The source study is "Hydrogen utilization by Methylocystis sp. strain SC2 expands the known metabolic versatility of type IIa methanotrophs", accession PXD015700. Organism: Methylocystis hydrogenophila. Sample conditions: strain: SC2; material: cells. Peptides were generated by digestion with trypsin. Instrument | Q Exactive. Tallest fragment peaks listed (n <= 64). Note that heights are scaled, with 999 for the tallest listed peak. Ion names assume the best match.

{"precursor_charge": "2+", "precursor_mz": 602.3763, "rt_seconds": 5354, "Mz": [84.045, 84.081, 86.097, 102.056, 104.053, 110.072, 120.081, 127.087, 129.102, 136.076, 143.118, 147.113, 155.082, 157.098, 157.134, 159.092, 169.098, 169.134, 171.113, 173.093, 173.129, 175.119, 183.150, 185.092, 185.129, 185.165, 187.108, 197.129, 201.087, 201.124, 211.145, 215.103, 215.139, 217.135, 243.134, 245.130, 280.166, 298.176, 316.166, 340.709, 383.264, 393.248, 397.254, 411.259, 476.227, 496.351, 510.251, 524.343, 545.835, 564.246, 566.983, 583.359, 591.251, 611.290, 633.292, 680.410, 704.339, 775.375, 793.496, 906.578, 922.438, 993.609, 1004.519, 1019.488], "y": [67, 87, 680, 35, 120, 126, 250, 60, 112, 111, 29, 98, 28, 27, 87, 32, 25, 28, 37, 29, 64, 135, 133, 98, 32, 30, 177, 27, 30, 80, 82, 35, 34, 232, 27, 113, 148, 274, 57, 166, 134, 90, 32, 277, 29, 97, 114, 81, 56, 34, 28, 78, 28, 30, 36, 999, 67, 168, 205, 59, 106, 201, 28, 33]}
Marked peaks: 175.12 [y1], 583.36 [y5], 680.41 [y6], 340.71 [y6++], 793.50 [y7], 397.25 [y7++], 906.58 [y8], 993.61 [y9], 545.84 [y10++], 211.15 [b2], 298.18 [b3], 411.26 [b4], 524.34 [b5], 280.17 [b3-H2O], 393.25 [b4-H2O], 183.15 [a2], 383.26 [a4], 496.35 [a5], 157.10 [int(PS-CO)], 173.13 [int(SI-CO)], 185.09 [int(PS)], 197.13 [int(LT-H2O)], 201.12 [int(SI)], 215.14 [int(LT)], 86.10 [Imm-L/I]
Sequences that fit:
1) LPSILPPLTPR (confident, 99%)
PTMs: none | Calculated mass: 1202.7387 Da | Cleavages seen: 7 of 10 | Neutral mass: 1202.738 Da
Looks chimeric with: LAPFALDWDR, 2+, precursor 602.31. Ions: 185.13 [b2], 476.23 [y3], 591.25 [y4], 704.34 [y5], 775.38 [y6], 922.44 [y7]